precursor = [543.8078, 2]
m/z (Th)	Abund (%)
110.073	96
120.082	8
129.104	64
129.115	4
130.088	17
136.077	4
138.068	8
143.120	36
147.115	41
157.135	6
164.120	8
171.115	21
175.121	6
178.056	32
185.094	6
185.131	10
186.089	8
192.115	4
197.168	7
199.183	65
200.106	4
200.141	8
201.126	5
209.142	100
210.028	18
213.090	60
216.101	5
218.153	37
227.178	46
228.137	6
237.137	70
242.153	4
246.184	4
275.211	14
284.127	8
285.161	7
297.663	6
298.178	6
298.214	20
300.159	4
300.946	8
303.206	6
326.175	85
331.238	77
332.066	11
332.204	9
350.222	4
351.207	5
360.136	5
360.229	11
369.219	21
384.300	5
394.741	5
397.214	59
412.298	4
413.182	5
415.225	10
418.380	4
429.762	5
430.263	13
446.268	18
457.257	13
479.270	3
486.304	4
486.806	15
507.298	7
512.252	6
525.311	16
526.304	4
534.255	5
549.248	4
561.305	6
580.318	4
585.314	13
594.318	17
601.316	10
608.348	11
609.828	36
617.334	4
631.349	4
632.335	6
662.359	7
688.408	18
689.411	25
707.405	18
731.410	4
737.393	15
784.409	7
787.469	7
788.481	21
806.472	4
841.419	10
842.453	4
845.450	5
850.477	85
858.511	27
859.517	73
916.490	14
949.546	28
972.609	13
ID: HVLETFGGVK
Confidence: high
Could also be: none
Modified residues: none | Elemental formula: C50H79N13O14 | Theoretical neutral mass: 1085.5869 Da | Mass error: +13.0 ppm | Explained intensity: 32% | Bond coverage: 9 of 9 | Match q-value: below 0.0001 | From protein: UDP-N-acetylmuramoylalanine--D-glutamate ligase (murD, A0AB35FYL0) | Location: 300-309 | Species: Leuconostoc gelidum | Neutral mass: 1085.601 Da | Order not shown by the fragments: none
Peak assignments: 147.115 is y1 +K; 246.184 is y2 +V; 303.206 is y3 +G; 360.229 is y4 +G; 507.298 is y5 +F; 608.348 is y6 +T; 737.393 is y7 +E; 850.477 is y8 +L; 949.546 is y9 +V; 237.137 is b2 +HV; 350.222 is b3 +L; 479.270 is b4 +E; 580.318 is b5 +T; 784.409 is b7 +FG; 129.104 is y1-H2O; 130.088 is y1-NH3; 209.142 is a2; 110.073 is immonium H; 120.082 is immonium F

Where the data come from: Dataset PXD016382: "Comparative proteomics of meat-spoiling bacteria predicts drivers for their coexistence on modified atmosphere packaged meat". Protease for the digest: trypsin. The spectra come from Q Exactive HF-X, and fragmentation was by HCD.